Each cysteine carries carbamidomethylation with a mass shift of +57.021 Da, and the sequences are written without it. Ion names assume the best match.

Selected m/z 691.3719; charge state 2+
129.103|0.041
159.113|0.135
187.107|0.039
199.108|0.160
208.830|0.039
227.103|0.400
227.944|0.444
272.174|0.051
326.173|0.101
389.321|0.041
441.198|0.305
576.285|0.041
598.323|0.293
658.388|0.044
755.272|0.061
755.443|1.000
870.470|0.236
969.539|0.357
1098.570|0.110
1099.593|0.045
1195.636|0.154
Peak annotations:
a(2): 159.11
b(2): 187.11
int. PE-CO: 199.11
int. PE: 227.10
y(2): 272.17
int. VPE: 326.17
int. PEVD: 441.20
y(11)++: 598.32
y(6): 658.39
y(7): 755.44
y(8): 870.47
y(9): 969.54
y(10): 1098.57
y(11): 1195.64
Likeliest peptide: SVPEVDPATTIPR
ID confidence: 99%
Other contenders: none in contention
Molecular formula: C60H100N16O21
Calculated monoisotopic mass: 1380.7249 Da
Precursor error: +3.1 ppm
Share of listed intensity explained: 83%
Backbone bonds with an ion: 7 of 12
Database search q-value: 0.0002
Precursor neutral mass: 1380.729 Da
Order taken from the database: S1-V2, A8-I11, P12-R13

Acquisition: Organisms in this study: Mus musculus and Heterocephalus glaber. Recorded for this sample: extract: in-gel tryptic digest. The proteins underwent trypsin digestion. The mass spectrometer used was Orbitrap Exploris 480, with HCD as the fragmentation method.